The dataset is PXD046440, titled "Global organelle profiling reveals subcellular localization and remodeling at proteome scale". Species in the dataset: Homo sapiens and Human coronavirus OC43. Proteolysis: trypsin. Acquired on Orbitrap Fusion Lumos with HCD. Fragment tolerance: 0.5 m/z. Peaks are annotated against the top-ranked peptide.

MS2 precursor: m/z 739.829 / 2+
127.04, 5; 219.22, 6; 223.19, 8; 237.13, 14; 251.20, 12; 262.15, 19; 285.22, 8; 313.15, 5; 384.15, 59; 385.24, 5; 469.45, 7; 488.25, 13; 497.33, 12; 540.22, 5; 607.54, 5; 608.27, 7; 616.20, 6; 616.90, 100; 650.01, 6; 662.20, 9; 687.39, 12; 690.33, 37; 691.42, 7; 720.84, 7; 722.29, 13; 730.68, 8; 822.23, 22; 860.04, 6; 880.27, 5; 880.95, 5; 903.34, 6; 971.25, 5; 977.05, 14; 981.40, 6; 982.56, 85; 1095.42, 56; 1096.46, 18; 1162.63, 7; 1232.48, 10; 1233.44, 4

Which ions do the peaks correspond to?
219.22 (a2); 262.15 (y2); 384.15 (b3); 385.24 (b3 13C); 488.25 (y4); 497.33 (b4); 616.90 (y10^2); 662.20 (y6); 690.33 (y11^2); 730.68 (precursor-18^2); 822.23 (y7); 982.56 (y8); 1095.42 (y9); 1096.46 (y9 13C); 1232.48 (y10); 1233.44 (y10 13C)

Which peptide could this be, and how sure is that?
VFHLC[+57.0215]C[+57.0215]SSPESR
Estimated confidence: high, 99%

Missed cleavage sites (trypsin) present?
None present.

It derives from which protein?
Rho guanine nucleotide exchange factor TIAM1 (TIAM1, Q13009, Homo sapiens), residues 1372 to 1383.

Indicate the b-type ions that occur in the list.
b3 and b4.